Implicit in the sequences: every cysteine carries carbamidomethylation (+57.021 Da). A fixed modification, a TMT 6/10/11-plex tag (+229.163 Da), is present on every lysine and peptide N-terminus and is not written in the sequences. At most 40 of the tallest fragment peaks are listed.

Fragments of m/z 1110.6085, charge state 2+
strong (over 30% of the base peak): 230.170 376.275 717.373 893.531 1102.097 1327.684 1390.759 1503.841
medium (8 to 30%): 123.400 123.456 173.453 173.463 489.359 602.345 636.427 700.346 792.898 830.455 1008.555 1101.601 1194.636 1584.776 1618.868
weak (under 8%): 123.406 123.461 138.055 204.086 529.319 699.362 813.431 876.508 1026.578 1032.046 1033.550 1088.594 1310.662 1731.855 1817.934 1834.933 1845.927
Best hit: RTDDIPVWDQEFLK 99%
Matched intensity: 85% | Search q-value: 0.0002 | Protein's organism: Homo sapiens | Precursor neutral mass: 2219.202 Da
Peak annotations:
230.17 → whole tag
376.28 → y1
489.36 → y2
602.35 → b3
636.43 → y3
699.36 → b4-H2O
700.35 → b4-NH3
717.37 → b4
792.90 → b11^2+
813.43 → b5-NH3
830.46 → b5
876.51 → y5-NH3
893.53 → y5
1008.56 → y6
1026.58 → b7
1101.60 → precursor-H2O^2+
1102.10 → precursor-NH3^2+
1194.64 → y7
1310.66 → b9-NH3
1327.68 → b9
1390.76 → y9
1503.84 → y10
1584.78 → b11
1618.87 → y11
1731.86 → b12
1834.93 → y13

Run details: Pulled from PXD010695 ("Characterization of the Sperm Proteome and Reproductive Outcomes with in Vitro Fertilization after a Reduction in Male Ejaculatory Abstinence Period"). Source species: Homo sapiens. The proteins had been digested by trypsin. Spectra from Orbitrap Fusion, fragmentation method HCD.